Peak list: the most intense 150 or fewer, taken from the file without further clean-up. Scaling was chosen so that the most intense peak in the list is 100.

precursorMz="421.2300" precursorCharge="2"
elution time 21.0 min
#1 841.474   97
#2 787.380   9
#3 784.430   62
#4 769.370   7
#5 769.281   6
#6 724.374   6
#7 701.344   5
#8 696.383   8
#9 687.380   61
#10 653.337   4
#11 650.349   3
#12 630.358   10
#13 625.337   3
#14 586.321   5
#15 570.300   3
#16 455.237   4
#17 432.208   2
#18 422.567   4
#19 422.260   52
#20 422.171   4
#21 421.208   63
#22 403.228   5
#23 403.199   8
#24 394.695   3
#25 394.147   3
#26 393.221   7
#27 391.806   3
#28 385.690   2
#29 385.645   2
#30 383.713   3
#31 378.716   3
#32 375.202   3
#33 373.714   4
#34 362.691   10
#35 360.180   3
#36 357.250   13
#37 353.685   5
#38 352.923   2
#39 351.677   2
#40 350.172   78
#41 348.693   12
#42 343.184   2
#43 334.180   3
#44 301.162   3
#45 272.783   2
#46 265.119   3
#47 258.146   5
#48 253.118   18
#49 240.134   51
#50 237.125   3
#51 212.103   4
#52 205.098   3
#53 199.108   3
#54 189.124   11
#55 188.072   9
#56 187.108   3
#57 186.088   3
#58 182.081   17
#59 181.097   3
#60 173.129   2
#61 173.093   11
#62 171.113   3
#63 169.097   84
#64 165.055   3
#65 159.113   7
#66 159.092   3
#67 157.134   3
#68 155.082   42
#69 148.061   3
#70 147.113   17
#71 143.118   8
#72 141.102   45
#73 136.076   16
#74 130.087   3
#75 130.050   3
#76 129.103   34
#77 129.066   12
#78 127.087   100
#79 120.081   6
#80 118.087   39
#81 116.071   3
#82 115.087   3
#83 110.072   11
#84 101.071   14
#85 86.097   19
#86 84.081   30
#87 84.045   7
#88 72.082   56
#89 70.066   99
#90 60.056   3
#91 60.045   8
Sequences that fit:
* GPGSRPTAV	0.99
Modifications: none; Molecular formula: C35H60N12O12; Calculated mass: 840.4454 Da; Mass error: +0.1 ppm; Share of listed intensity explained: 38%; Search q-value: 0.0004; Measured neutral mass: 840.445 Da; Residues the ladder does not order: S4-R5, P6-T7
Ions assigned:
y1 +V 118.087
y2 +A 189.124
y6 630.358
y7 +G 687.380
y8 +P 784.430
b2 +GP 155.082
b3 +G 212.103
b5 +SR 455.237
b7 +PT 653.337
b8 +A 724.374
b8^2 362.691
y2-H2O 171.113
y8-H2O^2 383.713
b8-H2O^2 353.685
a2 127.087
a8 696.383
internal GSR 301.162
S immonium 60.045
P immonium 70.066
V immonium 72.082

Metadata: In terms of species, the sample is from Homo sapiens. Experimental condition: material: ovarian tumor tissue; clinical group: high-grade serous ovarian carcinoma; extract: MHC class I immunoprecipitated peptides (W6/32). The spectra come from peptides that were not subjected to protease digestion. Measured on Q Exactive HF.